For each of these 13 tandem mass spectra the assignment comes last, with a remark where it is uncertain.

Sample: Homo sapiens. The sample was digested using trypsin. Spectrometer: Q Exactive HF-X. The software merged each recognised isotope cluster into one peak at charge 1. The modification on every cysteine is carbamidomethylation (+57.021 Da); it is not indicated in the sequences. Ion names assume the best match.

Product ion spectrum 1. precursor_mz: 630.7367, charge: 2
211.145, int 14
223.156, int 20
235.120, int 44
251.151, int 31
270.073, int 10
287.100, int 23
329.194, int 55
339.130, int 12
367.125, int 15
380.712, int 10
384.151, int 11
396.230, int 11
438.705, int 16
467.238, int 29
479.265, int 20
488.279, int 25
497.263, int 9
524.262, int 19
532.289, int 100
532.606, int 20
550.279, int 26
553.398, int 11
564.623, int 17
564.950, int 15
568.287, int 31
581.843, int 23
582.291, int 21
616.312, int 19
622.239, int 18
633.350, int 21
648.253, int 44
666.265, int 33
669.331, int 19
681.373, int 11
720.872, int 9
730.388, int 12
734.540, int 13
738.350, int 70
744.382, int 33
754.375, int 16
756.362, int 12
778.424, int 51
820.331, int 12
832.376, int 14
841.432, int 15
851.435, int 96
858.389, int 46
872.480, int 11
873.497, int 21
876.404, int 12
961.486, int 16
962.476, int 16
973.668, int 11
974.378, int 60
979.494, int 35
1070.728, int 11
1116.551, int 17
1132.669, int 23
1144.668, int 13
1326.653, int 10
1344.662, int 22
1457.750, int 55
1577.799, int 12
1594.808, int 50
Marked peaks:
329.194  y3+ +PGR
974.378  y8+
287.100  b3+ +GND
384.151  b4+ +P
666.265  y6-H3PO4+
876.404  y8-H3PO4+
438.705  y8-H3PO4++
270.073  b3-NH3+
367.125  b4-NH3+
Proposed sequence: GNDPLT[Phospho]SS[Phospho]PGR (prob. 45%); alternatively GNDPLTS[Phospho]S[Phospho]PGR (prob. 30%); alternatively GNDPLT[Phospho]S[Phospho]SPGR (prob. 15%)
Too few site-determining ions to place the modification firmly.
Taxon: Homo sapiens | Measured neutral mass: 1259.459 Da

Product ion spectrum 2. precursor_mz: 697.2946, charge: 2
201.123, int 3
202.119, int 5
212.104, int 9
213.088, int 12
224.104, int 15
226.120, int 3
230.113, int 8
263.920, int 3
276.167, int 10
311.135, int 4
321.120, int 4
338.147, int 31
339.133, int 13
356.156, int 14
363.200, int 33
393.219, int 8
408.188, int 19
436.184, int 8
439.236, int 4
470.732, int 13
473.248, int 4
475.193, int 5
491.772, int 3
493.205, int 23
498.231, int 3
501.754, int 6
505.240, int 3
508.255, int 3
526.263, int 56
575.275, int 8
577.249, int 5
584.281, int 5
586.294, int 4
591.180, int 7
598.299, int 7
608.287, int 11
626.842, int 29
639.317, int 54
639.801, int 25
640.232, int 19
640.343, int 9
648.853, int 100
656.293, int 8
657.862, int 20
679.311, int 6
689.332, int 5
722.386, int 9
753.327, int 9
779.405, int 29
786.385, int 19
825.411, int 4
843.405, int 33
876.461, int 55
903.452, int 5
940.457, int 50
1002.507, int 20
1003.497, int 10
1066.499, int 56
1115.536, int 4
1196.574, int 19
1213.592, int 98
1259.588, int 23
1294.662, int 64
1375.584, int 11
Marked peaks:
276.167  y2+ +TR
363.200  y3+ +S
526.263  y4+ +Y
786.385  y6+ +M[Oxidation]I
843.405  y7+ +G
940.457  y8+ +P
470.732  y8++
230.113  b2+ +QT
508.255  y4-H2O+
722.386  y6-CH4SO+
779.405  y7-CH4SO+
876.461  y8-CH4SO+
505.240  y9-H3PO4++
1066.499  y10-H3PO4+
584.281  y11-H3PO4++
212.104  b2-H2O+
213.088  b2-NH3+
356.156  b4-H3PO4+
591.180  b6-NH3+
202.119  a2+
Proposed sequence: QTGS[Phospho]PGM[Oxidation]IYSTR (prob. 99%)
Molecular formula: C54H89N16O23PS | Monoisotopic mass: 1392.5745 Da | Bonds covered: 7 of 11 | Taxon: Homo sapiens | Measured neutral mass: 1392.575 Da

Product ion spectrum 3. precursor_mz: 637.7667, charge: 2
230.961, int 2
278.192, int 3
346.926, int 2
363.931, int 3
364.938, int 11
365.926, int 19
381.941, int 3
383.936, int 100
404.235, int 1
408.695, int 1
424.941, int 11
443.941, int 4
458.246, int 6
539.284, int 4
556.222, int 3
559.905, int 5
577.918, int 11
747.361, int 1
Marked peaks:
747.361  y7+
408.695  y8-H3PO4++
Proposed sequence: ATSTS[Phospho]PNSQSSK (prob. 55%); alternatively other (prob. 45%)
Measured neutral mass: 1273.519 Da

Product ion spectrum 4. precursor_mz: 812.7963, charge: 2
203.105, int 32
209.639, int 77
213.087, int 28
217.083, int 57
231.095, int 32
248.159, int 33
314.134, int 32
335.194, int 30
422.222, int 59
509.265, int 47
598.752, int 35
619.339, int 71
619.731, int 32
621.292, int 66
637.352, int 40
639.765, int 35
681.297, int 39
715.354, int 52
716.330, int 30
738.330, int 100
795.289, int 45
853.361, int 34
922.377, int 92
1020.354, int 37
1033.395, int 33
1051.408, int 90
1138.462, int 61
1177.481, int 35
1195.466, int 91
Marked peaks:
248.159  y2+ +TK
335.194  y3+ +S
422.222  y4+ +S
509.265  y5+ +S
681.297  y7+ +GD
738.330  y8+ +G
853.361  y9+ +D
1020.354  y10+ +S[Phospho]
231.095  b2+ +ET
922.377  y10-H3PO4+
1051.408  y11-H3PO4+
1138.462  y12-H3PO4+
1195.466  y13-H3PO4+
213.087  b2-H2O+
314.134  b3-H2O+
203.105  a2+
217.083  int SE
Proposed sequence: ETTGSES[Phospho]DGGDSSSTK (prob. 99%)
Molecular formula: C57H94N17O36P | Monoisotopic mass: 1623.5785 Da | Bonds covered: 9 of 15 | Taxon: Homo sapiens | Measured neutral mass: 1623.578 Da

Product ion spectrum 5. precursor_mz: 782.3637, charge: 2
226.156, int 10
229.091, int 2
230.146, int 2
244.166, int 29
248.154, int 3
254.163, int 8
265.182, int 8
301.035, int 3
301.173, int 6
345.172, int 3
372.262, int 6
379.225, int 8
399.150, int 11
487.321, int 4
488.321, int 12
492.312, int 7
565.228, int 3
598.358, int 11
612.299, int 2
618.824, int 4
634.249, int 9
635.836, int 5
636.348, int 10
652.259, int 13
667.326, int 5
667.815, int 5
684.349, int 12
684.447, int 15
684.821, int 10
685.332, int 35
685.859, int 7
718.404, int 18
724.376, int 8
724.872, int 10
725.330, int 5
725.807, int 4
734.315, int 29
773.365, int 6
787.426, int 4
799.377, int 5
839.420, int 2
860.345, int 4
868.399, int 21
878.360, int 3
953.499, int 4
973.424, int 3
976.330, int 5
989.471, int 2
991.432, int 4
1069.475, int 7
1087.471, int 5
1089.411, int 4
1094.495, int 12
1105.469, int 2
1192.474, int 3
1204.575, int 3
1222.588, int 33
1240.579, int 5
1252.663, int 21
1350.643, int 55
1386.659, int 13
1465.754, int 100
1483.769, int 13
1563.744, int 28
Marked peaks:
244.166  y2+ +PK
372.262  y3+ +K
598.358  y5+ +PE
254.163  b2+ +RP
799.377  b6+
1192.474  b9+ +S[Phospho]PE
226.156  y2-H2O+
868.399  b7-H3PO4+
1094.495  b9-H3PO4+
1222.588  b10-H3PO4+
773.365  parent-H2O++
Proposed sequence: RPETWES[Phospho]PEKPK (prob. 90%)
Molecular formula: C66H103N18O24P | Monoisotopic mass: 1562.7130 Da | Bonds covered: 5 of 11 | Taxon: Homo sapiens | Measured neutral mass: 1562.713 Da

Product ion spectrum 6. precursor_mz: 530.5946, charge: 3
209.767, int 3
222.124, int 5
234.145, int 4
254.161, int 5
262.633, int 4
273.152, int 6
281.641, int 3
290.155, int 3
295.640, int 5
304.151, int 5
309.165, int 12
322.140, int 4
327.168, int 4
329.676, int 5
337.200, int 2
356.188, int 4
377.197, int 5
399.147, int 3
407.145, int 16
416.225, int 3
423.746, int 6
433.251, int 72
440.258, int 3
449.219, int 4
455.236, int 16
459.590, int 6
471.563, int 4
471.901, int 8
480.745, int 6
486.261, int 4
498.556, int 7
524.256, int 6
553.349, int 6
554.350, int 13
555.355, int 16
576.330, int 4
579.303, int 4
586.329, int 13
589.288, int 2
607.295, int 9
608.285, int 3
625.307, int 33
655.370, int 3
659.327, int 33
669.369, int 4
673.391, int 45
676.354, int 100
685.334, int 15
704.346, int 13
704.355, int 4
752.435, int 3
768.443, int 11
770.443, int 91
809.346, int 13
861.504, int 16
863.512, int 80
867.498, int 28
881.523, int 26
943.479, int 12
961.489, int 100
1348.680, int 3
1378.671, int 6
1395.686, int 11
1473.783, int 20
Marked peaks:
234.145  y2+ +SK
576.330  y5+ +TQL
673.391  y6+ +P
337.200  y6++
770.443  y7+ +P
867.498  y8+ +P
625.307  y11++ +NS[Phospho]T
254.161  b2+ +RP
455.236  b4+ +SN
655.370  y6-H2O+
752.435  y7-H2O+
524.256  b5-H3PO4+
262.633  b5-H3PO4++
327.168  int PTQ
Proposed sequence: RPSNS[Phospho]TPPPTQLSK (prob. 55%); alternatively RPSNST[Phospho]PPPTQLSK (prob. 25%); alternatively RPS[Phospho]NSTPPPTQLSK (prob. 20%)
Too few site-determining ions to place the modification firmly.
Taxon: Homo sapiens | Measured neutral mass: 1588.762 Da

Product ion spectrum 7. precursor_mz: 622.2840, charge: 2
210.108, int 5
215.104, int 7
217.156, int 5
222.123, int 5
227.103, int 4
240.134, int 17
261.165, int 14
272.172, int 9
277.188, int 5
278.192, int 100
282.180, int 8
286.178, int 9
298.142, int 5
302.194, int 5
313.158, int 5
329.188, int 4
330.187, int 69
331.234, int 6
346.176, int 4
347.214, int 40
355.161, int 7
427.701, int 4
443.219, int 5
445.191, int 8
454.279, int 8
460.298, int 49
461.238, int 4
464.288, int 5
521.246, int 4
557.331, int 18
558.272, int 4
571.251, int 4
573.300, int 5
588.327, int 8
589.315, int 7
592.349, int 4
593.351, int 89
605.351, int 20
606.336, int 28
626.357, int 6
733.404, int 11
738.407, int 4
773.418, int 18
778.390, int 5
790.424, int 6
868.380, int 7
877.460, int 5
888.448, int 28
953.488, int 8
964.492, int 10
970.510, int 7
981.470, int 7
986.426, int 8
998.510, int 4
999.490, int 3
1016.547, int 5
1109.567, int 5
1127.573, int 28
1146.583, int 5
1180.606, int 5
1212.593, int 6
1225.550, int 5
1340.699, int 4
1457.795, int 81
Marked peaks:
331.234  y3+ +ALK
557.331  y5+ +PE
986.426  y8+ +DFS[Phospho]
626.357  y6-H3PO4+
773.418  y7-H3PO4+
888.448  y8-H3PO4+
1016.547  y9-H3PO4+
240.134  b2-H2O+
355.161  b3-H2O+
999.490  b9-H3PO4+
573.300  parent-H3PO4++
Proposed sequence: EKDFS[Phospho]PEALK (prob. 90%)
Molecular formula: C52H83N12O21P | Monoisotopic mass: 1242.5533 Da | Bonds covered: 3 of 9 | Taxon: Homo sapiens | Measured neutral mass: 1242.553 Da

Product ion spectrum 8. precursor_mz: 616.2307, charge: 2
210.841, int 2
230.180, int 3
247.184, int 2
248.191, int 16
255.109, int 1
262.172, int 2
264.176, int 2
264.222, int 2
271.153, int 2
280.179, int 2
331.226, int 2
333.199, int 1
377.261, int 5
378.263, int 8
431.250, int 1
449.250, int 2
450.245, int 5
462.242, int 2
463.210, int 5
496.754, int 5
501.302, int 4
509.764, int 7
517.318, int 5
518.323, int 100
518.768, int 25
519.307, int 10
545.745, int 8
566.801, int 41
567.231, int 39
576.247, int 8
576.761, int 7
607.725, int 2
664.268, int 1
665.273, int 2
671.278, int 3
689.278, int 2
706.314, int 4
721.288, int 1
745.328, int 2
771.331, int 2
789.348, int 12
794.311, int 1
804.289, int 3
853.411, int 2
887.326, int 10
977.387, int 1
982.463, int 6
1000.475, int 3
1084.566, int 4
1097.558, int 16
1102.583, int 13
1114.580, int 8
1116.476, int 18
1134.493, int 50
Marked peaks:
463.210  y3+ +QCR
665.273  y5+ +SD
794.311  y6+ +E
271.153  b2+ +RN
977.387  y8-H3PO4+
671.278  b6-H3PO4+
567.231  parent-H3PO4++
607.725  parent-NH3++
Proposed sequence: RNS[Phospho]ESDQCR (prob. 80%); alternatively RNSES[Phospho]DQCR (prob. 5%)
Too few site-determining ions to place the modification firmly.
Taxon: Homo sapiens | Measured neutral mass: 1230.447 Da

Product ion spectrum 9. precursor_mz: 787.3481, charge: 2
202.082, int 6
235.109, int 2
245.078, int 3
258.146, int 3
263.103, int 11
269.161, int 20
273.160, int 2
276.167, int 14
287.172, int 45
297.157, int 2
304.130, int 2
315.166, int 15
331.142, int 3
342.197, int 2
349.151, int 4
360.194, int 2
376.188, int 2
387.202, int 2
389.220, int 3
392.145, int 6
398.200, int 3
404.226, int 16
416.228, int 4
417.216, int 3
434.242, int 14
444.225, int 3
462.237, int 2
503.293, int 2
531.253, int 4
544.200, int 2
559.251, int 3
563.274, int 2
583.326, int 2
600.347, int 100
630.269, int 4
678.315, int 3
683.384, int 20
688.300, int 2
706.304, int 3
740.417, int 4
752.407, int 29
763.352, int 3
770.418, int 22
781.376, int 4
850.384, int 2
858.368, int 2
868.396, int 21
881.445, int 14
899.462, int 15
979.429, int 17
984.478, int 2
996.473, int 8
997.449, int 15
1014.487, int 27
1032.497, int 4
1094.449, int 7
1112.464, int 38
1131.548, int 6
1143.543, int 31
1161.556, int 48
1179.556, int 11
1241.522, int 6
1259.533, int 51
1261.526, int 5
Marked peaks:
276.167  y2+ +TR
404.226  y3+ +Q
503.293  y4+ +V
600.347  y5+ +P
868.396  y7+ +ST[Phospho]
1112.464  y9+ +DE
1259.533  y10+ +F
630.269  y10++
202.082  b3+ +GSG
315.166  b4+ +I
462.237  b5+ +F
706.304  b7+ +DE
387.202  y3-NH3+
583.326  y5-NH3+
683.384  y6-H3PO4+
763.352  y6-H2O+
770.418  y7-H3PO4+
850.384  y7-H2O+
899.462  y8-H3PO4+
979.429  y8-H2O+
1014.487  y9-H3PO4+
1094.449  y9-H2O+
1161.556  y10-H3PO4+
1241.522  y10-H2O+
297.157  b4-H2O+
444.225  b5-H2O+
559.251  b6-H2O+
688.300  b7-H2O+
287.172  a4+
434.242  a5+
678.315  a7+
235.109  int FD-CO
245.078  int DE
258.146  int SGI
263.103  int FD
376.188  int IFD
392.145  int FDE
Proposed sequence: GSGIFDEST[Phospho]PVQTR (prob. 99%)
Molecular formula: C63H101N18O27P | Monoisotopic mass: 1572.6821 Da | Bonds covered: 8 of 13 | Taxon: Homo sapiens | Measured neutral mass: 1572.682 Da

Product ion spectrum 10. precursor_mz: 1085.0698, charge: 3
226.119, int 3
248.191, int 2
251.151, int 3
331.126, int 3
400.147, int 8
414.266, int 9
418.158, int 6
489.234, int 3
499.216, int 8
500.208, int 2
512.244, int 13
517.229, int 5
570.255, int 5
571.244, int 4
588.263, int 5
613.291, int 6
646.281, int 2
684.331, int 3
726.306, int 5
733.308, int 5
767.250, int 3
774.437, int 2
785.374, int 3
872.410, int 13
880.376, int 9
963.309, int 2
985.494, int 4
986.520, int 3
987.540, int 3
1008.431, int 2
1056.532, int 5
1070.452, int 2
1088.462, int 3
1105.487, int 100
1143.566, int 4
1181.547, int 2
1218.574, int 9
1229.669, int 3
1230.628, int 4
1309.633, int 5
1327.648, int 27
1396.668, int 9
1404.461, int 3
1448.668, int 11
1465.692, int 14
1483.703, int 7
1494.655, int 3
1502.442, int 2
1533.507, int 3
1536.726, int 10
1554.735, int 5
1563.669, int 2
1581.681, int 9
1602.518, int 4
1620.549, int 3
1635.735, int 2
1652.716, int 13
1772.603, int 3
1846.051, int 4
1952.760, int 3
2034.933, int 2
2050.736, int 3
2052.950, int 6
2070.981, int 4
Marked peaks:
646.281  y5+
733.308  y6+ +S
880.376  y7+ +F
1008.431  y8+ +Q
1105.487  y9+ +P
1218.574  y10+ +I
1448.668  y12+ +TE
251.151  b2+ +HL
963.309  b8+
1502.442  b12+
1088.462  y9-NH3+
1404.461  b12-H3PO4+
1533.507  b13-H3PO4+
767.250  b13-H3PO4++
1620.549  b14-H3PO4+
2050.736  b18-H3PO4+
Proposed sequence: HLGS[Phospho]EDDET[Phospho]NDEESSTEIPQFSSCSHR (prob. 85%); alternatively other (prob. 15%)
Molecular formula: C123H187N37O61P2S | Monoisotopic mass: 3252.1864 Da | Bonds covered: 10 of 26 | Taxon: Homo sapiens | Measured neutral mass: 3252.188 Da

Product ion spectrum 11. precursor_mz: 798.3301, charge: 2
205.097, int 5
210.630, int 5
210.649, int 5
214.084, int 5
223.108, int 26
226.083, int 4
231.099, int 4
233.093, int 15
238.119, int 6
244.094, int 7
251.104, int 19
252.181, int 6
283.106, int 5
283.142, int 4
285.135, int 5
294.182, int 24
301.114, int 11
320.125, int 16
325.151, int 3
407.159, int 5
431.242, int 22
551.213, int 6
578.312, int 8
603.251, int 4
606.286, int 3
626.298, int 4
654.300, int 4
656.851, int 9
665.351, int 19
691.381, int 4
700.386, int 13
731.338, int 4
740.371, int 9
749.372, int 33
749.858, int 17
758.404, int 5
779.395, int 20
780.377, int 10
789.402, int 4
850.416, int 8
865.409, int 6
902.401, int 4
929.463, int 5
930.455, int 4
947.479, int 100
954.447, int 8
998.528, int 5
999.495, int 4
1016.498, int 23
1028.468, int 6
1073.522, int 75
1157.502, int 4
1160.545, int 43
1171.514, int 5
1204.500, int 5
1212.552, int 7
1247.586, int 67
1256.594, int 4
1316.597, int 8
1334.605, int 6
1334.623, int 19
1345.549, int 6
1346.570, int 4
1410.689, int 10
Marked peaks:
294.182  y2+ +FK
431.242  y3+ +H
578.312  y4+ +F
665.351  y5+ +S
779.395  y6+ +N
850.416  y7+ +A
947.479  y8+ +P
1171.514  y10+ +GS[Phospho]
1345.549  y12+ +SS
251.104  b2+ +YS
929.463  y8-H2O+
930.455  y8-NH3+
1016.498  y9-H3PO4+
1073.522  y10-H3PO4+
1160.545  y11-H3PO4+
1247.586  y12-H3PO4+
1334.605  y13-H3PO4+
233.093  b2-H2O+
320.125  b3-H2O+
407.159  b4-H2O+
551.213  b6-H3PO4+
1204.500  b12-H3PO4+
223.108  a2+
283.142  int PAN
285.135  int FH
654.300  int PANSFH
Proposed sequence: YSSSGS[Phospho]PANSFHFK (prob. 99%)
Molecular formula: C68H95N18O25P | Monoisotopic mass: 1594.6453 Da | Bonds covered: 9 of 13 | Taxon: Homo sapiens | Measured neutral mass: 1594.646 Da

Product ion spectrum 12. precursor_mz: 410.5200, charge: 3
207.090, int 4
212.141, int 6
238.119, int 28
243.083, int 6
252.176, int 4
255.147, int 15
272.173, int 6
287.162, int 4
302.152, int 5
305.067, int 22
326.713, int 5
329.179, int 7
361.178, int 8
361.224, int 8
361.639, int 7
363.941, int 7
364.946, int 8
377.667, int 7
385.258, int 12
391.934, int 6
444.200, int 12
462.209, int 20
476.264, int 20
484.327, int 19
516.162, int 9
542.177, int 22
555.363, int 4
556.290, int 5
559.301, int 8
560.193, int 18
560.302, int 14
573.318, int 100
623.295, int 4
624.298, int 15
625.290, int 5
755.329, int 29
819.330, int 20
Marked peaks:
272.173  y2+ +PR
476.264  y4+ +GF
573.318  y5+ +P
287.162  y5++
305.067  b2+ +HS[Phospho]
560.193  b5+ +PTG
255.147  y2-NH3+
556.290  y5-NH3+
207.090  b2-H3PO4+
243.083  b4-H2O++
462.209  b5-H3PO4+
542.177  b5-H2O+
302.152  int PGF
Proposed sequence: HS[Phospho]PTGPPGFPR (prob. 98%)
Molecular formula: C52H77N16O17P | Monoisotopic mass: 1228.5390 Da | Bonds covered: 5 of 10 | Taxon: Homo sapiens | Measured neutral mass: 1228.538 Da

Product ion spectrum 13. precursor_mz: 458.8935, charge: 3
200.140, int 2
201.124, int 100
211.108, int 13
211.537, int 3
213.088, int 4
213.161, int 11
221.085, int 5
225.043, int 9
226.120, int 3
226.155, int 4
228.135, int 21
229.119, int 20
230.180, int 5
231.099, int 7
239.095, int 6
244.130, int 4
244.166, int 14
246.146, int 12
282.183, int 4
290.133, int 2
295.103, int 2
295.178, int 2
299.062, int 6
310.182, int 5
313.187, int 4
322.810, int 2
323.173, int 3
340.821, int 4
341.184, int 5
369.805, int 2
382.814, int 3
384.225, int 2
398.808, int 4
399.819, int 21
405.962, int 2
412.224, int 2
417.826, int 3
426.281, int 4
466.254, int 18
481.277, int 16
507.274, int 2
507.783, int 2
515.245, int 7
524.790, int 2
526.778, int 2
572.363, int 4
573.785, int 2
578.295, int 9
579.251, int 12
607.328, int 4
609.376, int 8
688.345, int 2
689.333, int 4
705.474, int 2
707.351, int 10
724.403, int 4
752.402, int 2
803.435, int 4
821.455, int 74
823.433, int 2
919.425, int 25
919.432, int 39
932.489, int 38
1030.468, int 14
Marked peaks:
244.166  y2+ +PK
579.251  y5+ +PAS[Phospho]
290.133  y5++
707.351  y6+ +K
919.432  y8+ +PD
573.785  y10++ +VQ
229.119  b2+ +DL
226.155  y2-H2O+
313.187  y3-H3PO4+
384.225  y4-H3PO4+
481.277  y5-H3PO4+
609.376  y6-H3PO4+
689.333  y6-H2O+
724.403  y7-H3PO4+
821.455  y8-H3PO4+
1030.468  y9-NH3+
515.245  y9-H2O++
524.790  y10-H3PO4++
211.108  b2-H2O+
310.182  b3-H2O+
201.124  a2+
200.140  int VQ-CO
213.088  int PD
213.161  int LV
226.120  int QP
228.135  int VQ
244.130  int DK
341.184  int PDK
Proposed sequence: DLVQPDKPAS[Phospho]PK (prob. 99%)
Molecular formula: C57H96N15O22P | Monoisotopic mass: 1373.6592 Da | Bonds covered: 5 of 11 | Taxon: Homo sapiens | Measured neutral mass: 1373.659 Da